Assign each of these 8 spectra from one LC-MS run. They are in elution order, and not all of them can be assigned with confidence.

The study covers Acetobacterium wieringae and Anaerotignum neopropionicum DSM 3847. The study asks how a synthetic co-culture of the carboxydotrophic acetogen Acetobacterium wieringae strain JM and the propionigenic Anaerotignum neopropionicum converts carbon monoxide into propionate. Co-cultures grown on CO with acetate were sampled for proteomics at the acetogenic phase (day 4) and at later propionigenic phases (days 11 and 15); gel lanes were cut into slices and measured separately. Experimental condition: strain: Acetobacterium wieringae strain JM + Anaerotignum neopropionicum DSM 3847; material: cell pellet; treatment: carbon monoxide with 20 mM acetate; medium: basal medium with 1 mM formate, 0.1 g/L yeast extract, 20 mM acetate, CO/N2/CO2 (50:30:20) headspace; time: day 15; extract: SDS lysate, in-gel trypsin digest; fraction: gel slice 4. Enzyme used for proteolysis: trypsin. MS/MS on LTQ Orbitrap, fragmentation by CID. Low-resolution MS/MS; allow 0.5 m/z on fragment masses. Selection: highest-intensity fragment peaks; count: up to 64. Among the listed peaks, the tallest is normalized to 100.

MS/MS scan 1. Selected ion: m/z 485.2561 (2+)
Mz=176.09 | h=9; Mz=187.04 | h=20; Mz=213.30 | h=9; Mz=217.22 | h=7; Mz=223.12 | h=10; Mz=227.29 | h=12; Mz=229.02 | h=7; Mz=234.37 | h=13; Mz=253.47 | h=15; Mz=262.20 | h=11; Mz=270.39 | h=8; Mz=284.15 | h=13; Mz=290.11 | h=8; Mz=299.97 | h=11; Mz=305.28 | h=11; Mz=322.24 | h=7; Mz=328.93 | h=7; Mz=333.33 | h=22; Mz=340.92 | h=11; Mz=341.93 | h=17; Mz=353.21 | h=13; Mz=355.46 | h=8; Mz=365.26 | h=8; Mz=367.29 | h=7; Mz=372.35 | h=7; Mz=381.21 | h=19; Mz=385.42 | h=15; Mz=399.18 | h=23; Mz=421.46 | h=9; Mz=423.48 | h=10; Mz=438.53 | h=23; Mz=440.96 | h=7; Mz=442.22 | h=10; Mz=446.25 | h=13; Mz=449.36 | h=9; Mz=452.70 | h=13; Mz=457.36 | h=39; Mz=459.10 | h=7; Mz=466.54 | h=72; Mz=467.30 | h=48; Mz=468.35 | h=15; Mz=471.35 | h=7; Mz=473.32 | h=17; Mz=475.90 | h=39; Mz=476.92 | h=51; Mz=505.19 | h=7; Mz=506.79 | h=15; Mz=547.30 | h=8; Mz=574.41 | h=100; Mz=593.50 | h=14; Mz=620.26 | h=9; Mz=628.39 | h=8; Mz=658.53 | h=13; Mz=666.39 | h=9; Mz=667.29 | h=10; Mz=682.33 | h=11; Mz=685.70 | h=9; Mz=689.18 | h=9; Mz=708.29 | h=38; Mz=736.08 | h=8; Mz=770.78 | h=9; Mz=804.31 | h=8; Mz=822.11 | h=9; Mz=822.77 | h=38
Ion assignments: 333.33 = y3, 446.25 = y4, 593.50 = y5, 708.29 = y6, 822.77 = y7, 262.20 = b2, 217.22 = y2-NH3, 234.37 = y2 or a2, 475.90 = precursor-H2O(2+)
First choice: FNDFIVSK
Conf.: 99%

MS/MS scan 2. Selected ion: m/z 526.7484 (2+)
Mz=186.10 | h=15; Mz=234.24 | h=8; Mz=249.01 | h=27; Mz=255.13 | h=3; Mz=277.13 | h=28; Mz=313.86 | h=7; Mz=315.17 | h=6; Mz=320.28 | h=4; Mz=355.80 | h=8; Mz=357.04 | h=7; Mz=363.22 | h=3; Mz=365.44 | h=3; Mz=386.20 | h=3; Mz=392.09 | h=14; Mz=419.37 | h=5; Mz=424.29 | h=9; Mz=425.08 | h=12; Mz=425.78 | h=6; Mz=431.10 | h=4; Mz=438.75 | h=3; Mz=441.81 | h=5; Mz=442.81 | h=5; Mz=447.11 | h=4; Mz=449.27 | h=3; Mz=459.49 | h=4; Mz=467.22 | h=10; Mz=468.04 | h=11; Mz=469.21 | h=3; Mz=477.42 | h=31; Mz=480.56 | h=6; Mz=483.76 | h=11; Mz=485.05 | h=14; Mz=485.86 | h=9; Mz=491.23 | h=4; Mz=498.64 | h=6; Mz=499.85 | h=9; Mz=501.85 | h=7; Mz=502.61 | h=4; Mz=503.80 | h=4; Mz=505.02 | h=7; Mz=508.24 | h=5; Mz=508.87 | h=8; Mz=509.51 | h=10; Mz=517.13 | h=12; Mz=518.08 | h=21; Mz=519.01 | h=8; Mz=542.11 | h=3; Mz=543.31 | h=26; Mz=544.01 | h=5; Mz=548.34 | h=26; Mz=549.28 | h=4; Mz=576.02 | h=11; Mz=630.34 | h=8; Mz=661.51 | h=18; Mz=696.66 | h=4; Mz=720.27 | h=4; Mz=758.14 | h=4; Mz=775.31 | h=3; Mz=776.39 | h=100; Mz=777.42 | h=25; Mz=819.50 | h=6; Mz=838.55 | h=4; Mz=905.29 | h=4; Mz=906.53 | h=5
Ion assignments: 234.24 = y2, 363.22 = y3, 477.42 = y4, 548.34 = y5, 661.51 = y6, 776.39 = y7, 905.29 = y8, 277.13 = b2, 392.09 = b3, 819.50 = b7, 906.53 = b8, 249.01 = a2, 518.08 = precursor-H2O(2+), 549.28 = y5+i, 777.42 = y7+i
First choice: FEDLANESK
Conf.: 99%

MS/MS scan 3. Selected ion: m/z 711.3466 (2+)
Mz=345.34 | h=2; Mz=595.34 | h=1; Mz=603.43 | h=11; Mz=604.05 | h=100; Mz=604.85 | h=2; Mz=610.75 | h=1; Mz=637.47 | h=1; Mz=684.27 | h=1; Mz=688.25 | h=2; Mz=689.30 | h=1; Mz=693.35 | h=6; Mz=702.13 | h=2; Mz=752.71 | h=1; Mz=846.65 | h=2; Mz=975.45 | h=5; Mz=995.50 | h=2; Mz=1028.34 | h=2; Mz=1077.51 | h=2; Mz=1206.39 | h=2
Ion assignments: 604.05 = y5, 702.13 = precursor-H2O(2+), 604.85 = y5+i
First choice: ISSGQSEESIEQK
Conf.: 60%

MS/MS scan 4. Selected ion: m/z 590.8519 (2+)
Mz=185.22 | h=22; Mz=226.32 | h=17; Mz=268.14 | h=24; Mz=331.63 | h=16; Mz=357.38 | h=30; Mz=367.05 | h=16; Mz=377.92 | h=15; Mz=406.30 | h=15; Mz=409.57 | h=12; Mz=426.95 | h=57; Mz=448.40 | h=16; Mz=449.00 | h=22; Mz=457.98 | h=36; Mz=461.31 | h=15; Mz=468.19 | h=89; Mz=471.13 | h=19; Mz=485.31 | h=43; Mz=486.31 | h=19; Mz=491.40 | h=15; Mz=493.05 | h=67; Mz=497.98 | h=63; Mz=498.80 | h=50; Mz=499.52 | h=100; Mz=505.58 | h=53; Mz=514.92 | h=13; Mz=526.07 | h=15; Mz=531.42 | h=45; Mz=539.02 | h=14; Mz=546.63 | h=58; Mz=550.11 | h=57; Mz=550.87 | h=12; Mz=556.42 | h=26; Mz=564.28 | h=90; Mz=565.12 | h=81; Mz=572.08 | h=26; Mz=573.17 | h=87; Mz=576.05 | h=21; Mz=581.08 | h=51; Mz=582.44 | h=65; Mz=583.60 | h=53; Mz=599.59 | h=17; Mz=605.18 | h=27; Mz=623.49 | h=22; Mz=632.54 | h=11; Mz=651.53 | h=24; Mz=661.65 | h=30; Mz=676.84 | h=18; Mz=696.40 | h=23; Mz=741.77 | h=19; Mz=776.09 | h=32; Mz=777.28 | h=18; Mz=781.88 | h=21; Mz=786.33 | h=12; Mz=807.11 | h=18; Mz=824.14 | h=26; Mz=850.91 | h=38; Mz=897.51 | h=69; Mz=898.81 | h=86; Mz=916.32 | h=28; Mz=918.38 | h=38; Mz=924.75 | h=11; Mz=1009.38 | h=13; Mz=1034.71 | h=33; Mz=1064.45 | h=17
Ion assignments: 357.38 = y3, 485.31 = y4, 582.44 = y5, 897.51 = y8, 185.22 = b2, 696.40 = b7, 1034.71 = b10, 486.31 = y4+i
First choice: ALVDEAPKPLK
Conf.: 99%

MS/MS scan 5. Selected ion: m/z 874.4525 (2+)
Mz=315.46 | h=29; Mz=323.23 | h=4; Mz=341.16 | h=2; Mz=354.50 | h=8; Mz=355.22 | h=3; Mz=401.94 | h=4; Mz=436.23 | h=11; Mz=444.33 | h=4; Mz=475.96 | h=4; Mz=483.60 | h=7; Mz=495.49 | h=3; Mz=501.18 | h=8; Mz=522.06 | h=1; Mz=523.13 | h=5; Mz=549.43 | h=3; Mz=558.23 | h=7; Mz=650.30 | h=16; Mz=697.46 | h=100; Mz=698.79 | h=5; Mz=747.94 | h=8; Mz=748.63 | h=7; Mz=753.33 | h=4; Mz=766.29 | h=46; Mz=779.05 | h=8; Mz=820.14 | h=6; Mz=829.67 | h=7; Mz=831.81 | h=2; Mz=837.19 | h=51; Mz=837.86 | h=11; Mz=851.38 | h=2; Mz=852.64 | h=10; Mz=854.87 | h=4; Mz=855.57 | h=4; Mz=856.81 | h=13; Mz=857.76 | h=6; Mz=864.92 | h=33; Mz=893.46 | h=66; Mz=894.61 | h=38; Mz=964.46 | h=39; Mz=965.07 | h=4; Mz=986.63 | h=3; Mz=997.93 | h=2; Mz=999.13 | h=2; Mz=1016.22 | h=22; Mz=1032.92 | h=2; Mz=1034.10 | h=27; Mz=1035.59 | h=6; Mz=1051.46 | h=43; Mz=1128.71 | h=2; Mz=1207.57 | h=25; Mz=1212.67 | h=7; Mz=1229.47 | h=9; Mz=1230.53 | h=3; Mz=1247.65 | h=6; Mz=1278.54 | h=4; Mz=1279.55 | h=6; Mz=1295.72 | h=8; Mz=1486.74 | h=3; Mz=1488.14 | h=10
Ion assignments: 501.18 = y4, 697.46 = y6, 893.46 = y8, 964.46 = y9, 1207.57 = y11, 341.16 = b3, 1051.46 = b10, 1247.65 = b12, 355.22 = y3-NH3, 323.23 = b3-H2O, 436.23 = b4-H2O, 523.13 = b5-H2O, 766.29 = b7-H2O, 1229.47 = b12-H2O, 1486.74 = b14-H2O, 894.61 = y8+i
First choice: EPNLSNEAPVPVEQPK
Conf.: 90%

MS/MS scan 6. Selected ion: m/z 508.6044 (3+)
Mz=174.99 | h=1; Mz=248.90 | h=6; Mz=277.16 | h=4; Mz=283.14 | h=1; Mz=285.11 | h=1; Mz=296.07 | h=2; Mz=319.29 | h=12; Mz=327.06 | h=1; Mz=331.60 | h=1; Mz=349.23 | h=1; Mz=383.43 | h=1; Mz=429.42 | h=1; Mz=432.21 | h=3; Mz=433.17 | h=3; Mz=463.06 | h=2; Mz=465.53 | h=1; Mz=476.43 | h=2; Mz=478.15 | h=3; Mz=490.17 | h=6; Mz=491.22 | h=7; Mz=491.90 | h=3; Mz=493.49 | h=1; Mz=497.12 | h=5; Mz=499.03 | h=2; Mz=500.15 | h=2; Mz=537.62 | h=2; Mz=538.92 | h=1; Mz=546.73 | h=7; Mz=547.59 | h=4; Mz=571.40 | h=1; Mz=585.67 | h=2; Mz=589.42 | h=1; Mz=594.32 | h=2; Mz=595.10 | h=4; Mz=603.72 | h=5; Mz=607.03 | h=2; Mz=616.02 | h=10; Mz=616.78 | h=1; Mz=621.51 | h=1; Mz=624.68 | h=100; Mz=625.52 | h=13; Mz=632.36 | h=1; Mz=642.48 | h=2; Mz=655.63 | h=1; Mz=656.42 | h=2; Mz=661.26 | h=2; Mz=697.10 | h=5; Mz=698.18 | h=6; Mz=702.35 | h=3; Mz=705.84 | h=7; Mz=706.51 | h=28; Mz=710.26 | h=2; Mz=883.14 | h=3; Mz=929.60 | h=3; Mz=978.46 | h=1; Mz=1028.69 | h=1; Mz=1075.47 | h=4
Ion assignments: 319.29 = y3, 661.26 = y6, 624.68 = y11(2+), 705.84 = y12(2+), 277.16 = b2, 546.73 = b9(2+), 603.72 = b10(2+)
First choice: IYSRPFVDNIGSR
Conf.: 99%

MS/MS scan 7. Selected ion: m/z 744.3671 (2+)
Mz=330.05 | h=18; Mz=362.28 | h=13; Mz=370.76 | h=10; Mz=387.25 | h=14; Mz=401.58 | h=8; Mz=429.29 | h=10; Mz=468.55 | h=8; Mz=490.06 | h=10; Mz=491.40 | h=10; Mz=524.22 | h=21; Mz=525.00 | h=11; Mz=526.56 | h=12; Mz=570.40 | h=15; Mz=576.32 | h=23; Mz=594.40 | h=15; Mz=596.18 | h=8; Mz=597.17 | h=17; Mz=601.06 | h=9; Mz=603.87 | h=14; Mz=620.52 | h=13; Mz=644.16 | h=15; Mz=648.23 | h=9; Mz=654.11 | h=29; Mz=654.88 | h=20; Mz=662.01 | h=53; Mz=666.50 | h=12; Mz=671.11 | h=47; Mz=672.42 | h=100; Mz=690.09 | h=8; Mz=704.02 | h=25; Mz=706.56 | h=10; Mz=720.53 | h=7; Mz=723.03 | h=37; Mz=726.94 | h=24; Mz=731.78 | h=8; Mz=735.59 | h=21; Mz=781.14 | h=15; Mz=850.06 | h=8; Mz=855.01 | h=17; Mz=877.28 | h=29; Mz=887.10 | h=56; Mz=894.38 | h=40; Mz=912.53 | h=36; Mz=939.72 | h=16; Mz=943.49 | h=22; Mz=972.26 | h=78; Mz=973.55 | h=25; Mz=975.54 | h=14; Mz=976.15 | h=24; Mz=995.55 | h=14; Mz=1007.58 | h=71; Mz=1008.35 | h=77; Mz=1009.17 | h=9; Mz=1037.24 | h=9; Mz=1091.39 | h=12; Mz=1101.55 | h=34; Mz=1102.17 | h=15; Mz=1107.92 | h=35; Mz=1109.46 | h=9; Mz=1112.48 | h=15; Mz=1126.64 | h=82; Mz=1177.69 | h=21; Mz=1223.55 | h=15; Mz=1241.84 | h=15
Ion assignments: 362.28 = y3, 576.32 = y5, 1101.55 = y10, 387.25 = b3, 912.53 = b8, 1126.64 = b10, 894.38 = b8-H2O, 995.55 = b9-H2O, 1223.55 = b11-H2O, 570.40 = a5, 671.11 = b12(2+) or y12-H2O(2+), 735.59 = precursor-H2O(2+)
First choice: EEKPNNSITIDVE
Conf.: 90%

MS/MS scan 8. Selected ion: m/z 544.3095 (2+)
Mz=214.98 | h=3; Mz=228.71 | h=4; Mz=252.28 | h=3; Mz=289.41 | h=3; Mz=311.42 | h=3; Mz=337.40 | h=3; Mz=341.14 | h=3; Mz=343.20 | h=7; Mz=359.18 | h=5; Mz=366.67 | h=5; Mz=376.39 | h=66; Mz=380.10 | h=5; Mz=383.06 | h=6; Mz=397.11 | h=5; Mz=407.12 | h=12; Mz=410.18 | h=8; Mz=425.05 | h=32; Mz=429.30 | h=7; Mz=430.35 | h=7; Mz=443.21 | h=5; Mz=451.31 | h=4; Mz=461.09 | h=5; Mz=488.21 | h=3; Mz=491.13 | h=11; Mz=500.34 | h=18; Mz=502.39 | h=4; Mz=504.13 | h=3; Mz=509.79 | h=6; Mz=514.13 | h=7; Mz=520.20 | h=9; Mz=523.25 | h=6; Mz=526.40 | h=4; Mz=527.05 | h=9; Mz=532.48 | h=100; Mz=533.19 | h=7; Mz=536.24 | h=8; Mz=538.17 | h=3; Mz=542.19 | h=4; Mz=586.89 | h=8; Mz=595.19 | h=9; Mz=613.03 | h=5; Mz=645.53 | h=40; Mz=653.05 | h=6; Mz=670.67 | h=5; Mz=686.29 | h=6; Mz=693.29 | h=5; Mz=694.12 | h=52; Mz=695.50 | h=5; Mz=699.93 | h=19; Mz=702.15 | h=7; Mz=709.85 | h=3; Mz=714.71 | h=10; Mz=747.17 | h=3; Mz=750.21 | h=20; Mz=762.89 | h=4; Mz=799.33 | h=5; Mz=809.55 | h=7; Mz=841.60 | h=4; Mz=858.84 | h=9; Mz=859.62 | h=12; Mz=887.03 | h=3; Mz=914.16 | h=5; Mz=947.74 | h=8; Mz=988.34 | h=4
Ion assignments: 289.41 = y2, 376.39 = y3, 532.48 = y5, 645.53 = y6, 859.62 = y8, 841.60 = y8-H2O
First choice: EVTIIGVSNR
Conf.: 99%